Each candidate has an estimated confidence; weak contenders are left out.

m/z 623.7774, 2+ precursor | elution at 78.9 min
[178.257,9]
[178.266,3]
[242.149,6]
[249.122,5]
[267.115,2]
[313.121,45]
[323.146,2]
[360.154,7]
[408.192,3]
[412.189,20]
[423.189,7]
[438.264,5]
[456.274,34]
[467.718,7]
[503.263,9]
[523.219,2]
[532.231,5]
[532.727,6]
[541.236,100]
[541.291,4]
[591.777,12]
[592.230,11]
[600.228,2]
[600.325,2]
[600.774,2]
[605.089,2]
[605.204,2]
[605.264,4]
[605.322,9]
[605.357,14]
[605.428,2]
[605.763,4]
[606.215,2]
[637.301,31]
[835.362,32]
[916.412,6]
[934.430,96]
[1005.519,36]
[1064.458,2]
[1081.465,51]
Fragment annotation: y2 +M(+15.99)F = 313.121, y3 +V = 412.189, y5 +PQ = 637.301, b3 +YPF = 408.192, b4 +D = 523.219, b7 +SPQ = 835.362, b8 +V = 934.430, b9 +M(+15.99) = 1081.465, y2-CH4SO = 249.122, b8-H2O = 916.412, parent-CH4SO(2+) = 591.777, int PFD = 360.154
Candidate peptides:
- YPFDSPQVM(+15.99)F (99%)
Modifications: oxidation on M9
Chemical formula: C59H79N11O17S
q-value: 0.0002
Protein match: Ubiquitin-conjugating enzyme E2 W (UBE2W, Q96B02)
Measured neutral mass: 1245.540 Da

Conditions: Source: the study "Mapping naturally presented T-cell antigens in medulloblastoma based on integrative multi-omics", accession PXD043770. The sample analysed here came from Homo sapiens. Recorded for this sample: material: brain tumor tissue; clinical group: medulloblastoma; extract: HLA class I immunoprecipitation (W6/32). Peptides analyzed as is, no protease digest. Instrument = Orbitrap Fusion Lumos; fragmentation = CID.